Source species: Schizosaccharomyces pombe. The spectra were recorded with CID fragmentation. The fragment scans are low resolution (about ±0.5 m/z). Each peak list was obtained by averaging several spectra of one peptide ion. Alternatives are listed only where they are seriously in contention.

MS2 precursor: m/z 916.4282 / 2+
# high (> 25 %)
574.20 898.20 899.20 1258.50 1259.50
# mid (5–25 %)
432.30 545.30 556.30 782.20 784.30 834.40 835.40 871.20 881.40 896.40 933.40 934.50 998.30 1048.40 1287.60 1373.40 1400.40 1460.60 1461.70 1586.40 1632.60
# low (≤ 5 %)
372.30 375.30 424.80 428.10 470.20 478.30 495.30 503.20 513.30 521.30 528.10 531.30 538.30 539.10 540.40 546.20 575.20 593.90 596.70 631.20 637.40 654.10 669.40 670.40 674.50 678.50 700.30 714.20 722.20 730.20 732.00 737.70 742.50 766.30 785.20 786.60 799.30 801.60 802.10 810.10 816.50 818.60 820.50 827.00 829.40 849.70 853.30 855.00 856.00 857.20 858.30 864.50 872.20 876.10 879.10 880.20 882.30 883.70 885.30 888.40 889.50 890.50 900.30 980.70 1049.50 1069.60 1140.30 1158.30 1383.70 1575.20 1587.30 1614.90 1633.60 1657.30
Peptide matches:
1. AKGDSDPLDVC[Carbamidomethyl]EIGEAR (near certain)
Modifications: carbamidomethylation on C11
Molecular formula: C74H122N22O30S
Calculated mass: 1830.8418 Da
Matched intensity: 63%
Bond coverage: 9 of 16
From protein: Inorganic pyrophosphatase (ppa1, P19117)
Residues: 114-130
Protein's organism: Schizosaccharomyces pombe
Marked peaks: 432.30 -> y4, 545.30 -> y5 +I, 834.40 -> y7 +C[Carbamidomethyl]E, 933.40 -> y8 +V, 1048.40 -> y9 +D, 1258.50 -> y11 +PL, 1460.60 -> y13 +SD, 1632.60 -> y15 +GD, 372.30 -> b4, 574.20 -> b6 +SD, 784.30 -> b8 +PL, 899.20 -> b9 +D, 998.30 -> b10 +V, 1158.30 -> b11 +C[Carbamidomethyl], 1287.60 -> b12 +E, 1400.40 -> b13 +I, 556.30 -> b6-H2O, 881.40 -> b9-H2O, 575.20 -> b6 iso1, 785.20 -> b8 iso1, 835.40 -> y7 iso1, 900.30 -> b9 iso1, 934.50 -> y8 iso1, 1049.50 -> y9 iso1, 1259.50 -> y11 iso1, 1461.70 -> y13 iso1, 1633.60 -> y15 iso1